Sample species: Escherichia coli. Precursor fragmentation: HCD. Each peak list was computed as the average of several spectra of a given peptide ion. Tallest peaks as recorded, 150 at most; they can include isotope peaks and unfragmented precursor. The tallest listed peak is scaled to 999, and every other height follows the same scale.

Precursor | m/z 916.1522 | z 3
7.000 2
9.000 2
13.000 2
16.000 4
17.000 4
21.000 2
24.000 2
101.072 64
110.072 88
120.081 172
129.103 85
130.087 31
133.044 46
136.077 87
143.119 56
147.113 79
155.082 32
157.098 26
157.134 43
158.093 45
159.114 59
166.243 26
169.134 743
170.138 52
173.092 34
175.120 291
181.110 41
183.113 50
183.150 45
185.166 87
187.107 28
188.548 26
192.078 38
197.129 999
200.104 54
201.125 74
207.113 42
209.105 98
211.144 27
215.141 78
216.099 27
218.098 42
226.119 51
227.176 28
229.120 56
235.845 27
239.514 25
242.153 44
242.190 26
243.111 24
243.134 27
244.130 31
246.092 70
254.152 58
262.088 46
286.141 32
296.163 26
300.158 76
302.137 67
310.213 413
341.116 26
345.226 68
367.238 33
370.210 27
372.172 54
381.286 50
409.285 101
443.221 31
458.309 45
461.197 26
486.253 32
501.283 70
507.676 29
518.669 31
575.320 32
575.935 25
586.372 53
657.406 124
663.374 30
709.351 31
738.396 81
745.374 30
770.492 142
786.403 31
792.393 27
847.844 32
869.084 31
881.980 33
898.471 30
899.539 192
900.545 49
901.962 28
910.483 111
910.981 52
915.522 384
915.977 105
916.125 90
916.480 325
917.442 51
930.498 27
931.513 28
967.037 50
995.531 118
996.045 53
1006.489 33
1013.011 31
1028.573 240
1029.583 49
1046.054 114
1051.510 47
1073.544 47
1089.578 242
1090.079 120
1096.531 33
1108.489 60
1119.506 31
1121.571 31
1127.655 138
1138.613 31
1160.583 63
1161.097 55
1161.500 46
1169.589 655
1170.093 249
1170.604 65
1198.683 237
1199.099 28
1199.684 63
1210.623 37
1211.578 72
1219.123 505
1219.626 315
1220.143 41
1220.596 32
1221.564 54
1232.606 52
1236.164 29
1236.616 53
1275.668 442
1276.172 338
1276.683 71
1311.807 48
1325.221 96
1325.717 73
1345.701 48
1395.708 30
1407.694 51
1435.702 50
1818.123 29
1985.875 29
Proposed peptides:
1) PVIVC(+57.02)STGIGGPSTSIAVEELAQLGIR with a sodium ion in place of a proton (+21.982 Da) (unlocalised): near certain, 99%
Species: Escherichia coli
Peaks accounted for:
- imm Q, 101.07
- imm C(cam), 133.04
- int GP, 155.08
- y(1)-NH3, 158.09
- a(2), 169.13
- a(2) M+1, 170.14
- y(1), 175.12
- int SI-H2O, 183.11
- b(2), 197.13
- int AQ, 200.10
- int SI, 201.13
- int EL-CO, 215.14
- int QL, 242.15
- int EL, 243.13
- int PST, 286.14
- b(3), 310.21
- y(3), 345.23
- int AQLG, 370.21
- a(4), 381.29
- b(4), 409.29
- y(4), 458.31
- int PSTSI, 486.25
- y(10)^2, 575.32
- y(5), 586.37
- y(6), 657.41
- y(7), 770.49
- y(17)^2, 881.98
- y(8), 899.54
- y(8) M+1, 900.55
- y(18)-NH3^2, 901.96
- y(18)^2, 910.48
- y(18)^2 M+1, 910.98
- y(19)^2, 967.04
- y(20)^2, 995.53
- y(20)^2 M+1, 996.05
- y(21)^2, 1046.05
- y(22)^2, 1089.58
- y(22)^2 M+1, 1090.08
- b(12), 1138.61
- y(23)-H2O^2, 1160.58
- y(23)-H2O^2 M+1, 1161.10
- y(23)^2, 1169.59
- y(23)^2 M+1, 1170.09
- y(23)^2 M+2, 1170.60
- y(24)-NH3^2, 1210.62
- y(24)^2, 1219.12
- y(24)^2 M+1, 1219.63
- y(24)^2 M+2, 1220.14
- y(25)^2, 1275.67
- y(25)^2 M+1, 1276.17
- y(25)^2 M+2, 1276.68
- y(26)^2, 1325.22
- y(26)^2 M+1, 1325.72
- b(15)-H2O, 1395.71